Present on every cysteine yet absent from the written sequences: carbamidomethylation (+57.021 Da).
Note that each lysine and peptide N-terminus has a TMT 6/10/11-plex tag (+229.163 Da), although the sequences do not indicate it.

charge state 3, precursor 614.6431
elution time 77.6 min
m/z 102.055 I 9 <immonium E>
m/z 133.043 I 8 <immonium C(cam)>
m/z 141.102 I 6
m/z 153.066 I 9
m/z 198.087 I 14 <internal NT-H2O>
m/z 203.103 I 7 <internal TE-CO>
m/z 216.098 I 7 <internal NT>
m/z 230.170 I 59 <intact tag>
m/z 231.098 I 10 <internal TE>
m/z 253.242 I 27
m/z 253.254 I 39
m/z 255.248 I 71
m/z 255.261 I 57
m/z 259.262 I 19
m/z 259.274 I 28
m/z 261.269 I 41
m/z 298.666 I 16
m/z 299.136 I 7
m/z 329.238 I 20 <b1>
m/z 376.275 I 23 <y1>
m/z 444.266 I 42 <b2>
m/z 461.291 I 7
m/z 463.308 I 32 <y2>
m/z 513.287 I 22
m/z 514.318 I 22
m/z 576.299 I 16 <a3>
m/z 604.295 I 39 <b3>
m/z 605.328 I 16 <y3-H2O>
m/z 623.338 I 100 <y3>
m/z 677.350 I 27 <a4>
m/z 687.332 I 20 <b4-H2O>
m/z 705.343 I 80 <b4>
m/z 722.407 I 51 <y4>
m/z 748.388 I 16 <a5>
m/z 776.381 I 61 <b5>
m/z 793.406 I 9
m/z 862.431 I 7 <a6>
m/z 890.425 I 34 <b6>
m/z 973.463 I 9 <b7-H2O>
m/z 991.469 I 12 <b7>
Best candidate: VDCTANTEVCSK
ID confidence: confident, 99%
Calculated mass: 1840.9065 Da; Error: +0.5 ppm; Intensity explained: 65%; Bond coverage: 11 of 11; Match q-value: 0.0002; Protein: Protein disulfide-isomerase (MGAL_10B041861, A0A8B6G1S8); Protein's organism: Mytilus galloprovincialis; Observed mass: 1840.907 Da; Order taken from the database: none

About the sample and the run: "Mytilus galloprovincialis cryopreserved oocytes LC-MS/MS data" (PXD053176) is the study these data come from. Organism(s): Mytilus galloprovincialis. Sample conditions: material: oocytes; multiplexed conditions: seawater control, DMSO 1.5 M, ethylene glycol 1.5 M, each cryoprotectant with flash freezing or monitored slow freezing; fraction: 3. Digestion of the proteins employed trypsin. Source instrument: LTQ Orbitrap Elite.